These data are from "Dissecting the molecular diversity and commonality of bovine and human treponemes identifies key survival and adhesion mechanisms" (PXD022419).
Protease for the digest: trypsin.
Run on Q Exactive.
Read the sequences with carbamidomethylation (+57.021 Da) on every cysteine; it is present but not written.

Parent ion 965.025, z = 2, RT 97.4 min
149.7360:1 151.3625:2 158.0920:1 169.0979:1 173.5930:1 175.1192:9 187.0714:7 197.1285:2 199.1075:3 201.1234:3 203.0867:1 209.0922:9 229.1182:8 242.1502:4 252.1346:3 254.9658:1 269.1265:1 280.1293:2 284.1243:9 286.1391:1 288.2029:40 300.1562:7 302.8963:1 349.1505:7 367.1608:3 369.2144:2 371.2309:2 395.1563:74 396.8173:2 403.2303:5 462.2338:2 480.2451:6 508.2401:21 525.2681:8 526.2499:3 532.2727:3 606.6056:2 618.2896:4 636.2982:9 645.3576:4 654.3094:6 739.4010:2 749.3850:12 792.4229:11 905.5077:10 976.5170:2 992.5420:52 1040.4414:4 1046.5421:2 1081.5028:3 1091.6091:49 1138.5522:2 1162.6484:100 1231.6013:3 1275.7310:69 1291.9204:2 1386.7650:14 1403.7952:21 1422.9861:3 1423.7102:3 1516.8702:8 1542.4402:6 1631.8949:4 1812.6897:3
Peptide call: EPADLQLAVSLFIEDLR
P(correct): 99%
Elemental formula: C87H141N21O28; Monoisotopic mass: 1928.0255 Da; Share of listed intensity explained: 88%; Observed mass: 1928.035 Da
What each peak is: y1 (175.1192), y2 (288.2029), y3 (403.2303), y4 (532.2727), y5 (645.3576), y6 (792.4229), y7 (905.5077), y8 (992.5420), y9 (1091.6091), y10 (1162.6484), y11 (1275.7310), y12 (1403.7952), y13 (1516.8702), y14 (1631.8949), b5 (526.2499), b6 (654.3094), y1-NH3 (158.0920), y12-NH3 (1386.7650), b2-H2O (209.0922), b3-H2O (280.1293), b4-H2O (395.1563), b5-H2O (508.2401), b6-H2O (636.2982), b7-H2O (749.3850), a2 (199.1075), internal PA (169.0979), internal AD (187.0714), internal SL (201.1234), internal DL (229.1182), internal LQ (242.1502), internal PAD (284.1243), internal ADL (300.1562), internal LAVS (371.2309), internal PADLQ (525.2681)